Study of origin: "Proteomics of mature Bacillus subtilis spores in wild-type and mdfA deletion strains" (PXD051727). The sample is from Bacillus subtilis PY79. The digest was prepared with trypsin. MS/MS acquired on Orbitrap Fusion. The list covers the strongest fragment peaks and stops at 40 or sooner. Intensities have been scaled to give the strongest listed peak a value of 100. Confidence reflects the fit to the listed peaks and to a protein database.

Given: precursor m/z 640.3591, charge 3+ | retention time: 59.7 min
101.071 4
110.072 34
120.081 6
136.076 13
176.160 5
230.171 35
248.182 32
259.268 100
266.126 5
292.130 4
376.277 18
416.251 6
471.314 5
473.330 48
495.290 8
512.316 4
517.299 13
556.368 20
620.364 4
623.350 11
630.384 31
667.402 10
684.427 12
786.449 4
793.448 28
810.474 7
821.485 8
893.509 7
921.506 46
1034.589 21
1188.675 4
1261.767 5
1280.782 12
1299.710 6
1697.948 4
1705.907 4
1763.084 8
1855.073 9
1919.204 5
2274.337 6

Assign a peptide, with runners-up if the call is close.
[TMT6plex]-WTIYQLHQM[Oxidation]PK[TMT6plex] 99%

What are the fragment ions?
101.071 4 Q immonium
110.072 34 H immonium
120.081 6 none
136.076 13 Y immonium
176.160 5 none
230.171 35 tag ion
248.182 32 none
259.268 100 none
266.126 5 internal HQ
292.130 4 internal YQ
376.277 18 y1
416.251 6 b1
471.314 5 none
473.330 48 y2
495.290 8 none
512.316 4 none
517.299 13 b2
556.368 20 y3-CH4SO
620.364 4 y3
623.350 11 none
630.384 31 b3
667.402 10 none
684.427 12 y4-CH4SO
786.449 4 none
793.448 28 b4
810.474 7 none
821.485 8 y5-CH4SO
893.509 7 a5
921.506 46 b5
1034.589 21 b6
1188.675 4 none
1261.767 5 none
1280.782 12 none
1299.710 6 b8
1697.948 4 none
1705.907 4 none
1763.084 8 none
1855.073 9 none
1919.204 5 none
2274.337 6 none

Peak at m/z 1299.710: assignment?
Ion b8 is the peak at m/z 1299.710: the first 8 residues (WTIYQLHQ), charge 1+.

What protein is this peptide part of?
Uncharacterized protein YlbN (ylbN, O34445), residues 3 to 13.

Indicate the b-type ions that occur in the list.
b1, b2, b3, b4, b5, b6 and b8.